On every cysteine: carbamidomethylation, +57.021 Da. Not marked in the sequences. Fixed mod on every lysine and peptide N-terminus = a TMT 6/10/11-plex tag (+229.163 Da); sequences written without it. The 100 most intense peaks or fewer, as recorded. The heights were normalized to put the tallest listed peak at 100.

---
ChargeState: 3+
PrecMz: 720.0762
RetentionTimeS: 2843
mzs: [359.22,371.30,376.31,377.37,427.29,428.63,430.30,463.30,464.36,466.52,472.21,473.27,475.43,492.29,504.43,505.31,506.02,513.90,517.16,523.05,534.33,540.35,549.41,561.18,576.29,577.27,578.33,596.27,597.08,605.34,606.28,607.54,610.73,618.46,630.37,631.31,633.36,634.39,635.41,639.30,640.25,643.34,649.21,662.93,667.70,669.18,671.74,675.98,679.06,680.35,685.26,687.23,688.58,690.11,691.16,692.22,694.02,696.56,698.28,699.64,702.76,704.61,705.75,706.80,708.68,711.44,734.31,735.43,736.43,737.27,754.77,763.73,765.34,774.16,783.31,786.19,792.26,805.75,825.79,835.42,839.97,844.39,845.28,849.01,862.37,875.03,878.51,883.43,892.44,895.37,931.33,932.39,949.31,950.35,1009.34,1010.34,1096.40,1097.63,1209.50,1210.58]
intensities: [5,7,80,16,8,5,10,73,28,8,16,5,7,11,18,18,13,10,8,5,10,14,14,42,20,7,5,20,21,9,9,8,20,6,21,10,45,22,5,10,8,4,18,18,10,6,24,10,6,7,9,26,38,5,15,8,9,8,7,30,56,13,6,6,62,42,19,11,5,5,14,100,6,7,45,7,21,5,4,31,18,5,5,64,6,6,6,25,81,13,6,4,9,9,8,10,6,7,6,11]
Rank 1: EASLGPPGASLSQTGLSK
Estimated probability: 99%
Mass error: +1.0 ppm
Explained intensity: 36%
Protein match: Semaphorin-6A (SEMA6A, Q9H2E6)
Residues: 885-902
Observed mass: 2157.207 Da
Assigned peaks: [(376.31, "y1"), (463.30, "y2"), (576.29, "y3"), (633.36, "y4"), (734.31, "y5"), (610.73, "y10^2"), (639.30, "y11^2"), (430.30, "b2"), (517.16, "b3"), (630.37, "b4"), (605.34, "b11^2"), (763.73, "b14^2"), (892.44, "b17^2"), (596.27, "b11-18^2"), (377.37, "y1 M+1"), (464.36, "y2 M+1"), (577.27, "y3 M+1"), (631.31, "b4 M+1"), (634.39, "y4 M+1"), (735.43, "y5 M+1")]

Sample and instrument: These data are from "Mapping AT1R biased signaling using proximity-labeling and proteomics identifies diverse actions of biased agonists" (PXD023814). The analysed material came from Homo sapiens. The sample: material: cells (streptavidin-enriched proximity-labeled proteins); genotype: doxycycline-inducible AT1R-APEX overexpression; extract: biotin-streptavidin enrichment; method: TMT multiplexed labeling, Orbitrap. Peptides were generated by digestion with trypsin. Fragmentation: CID. Low-resolution MS/MS; allow 0.5 m/z on fragment masses.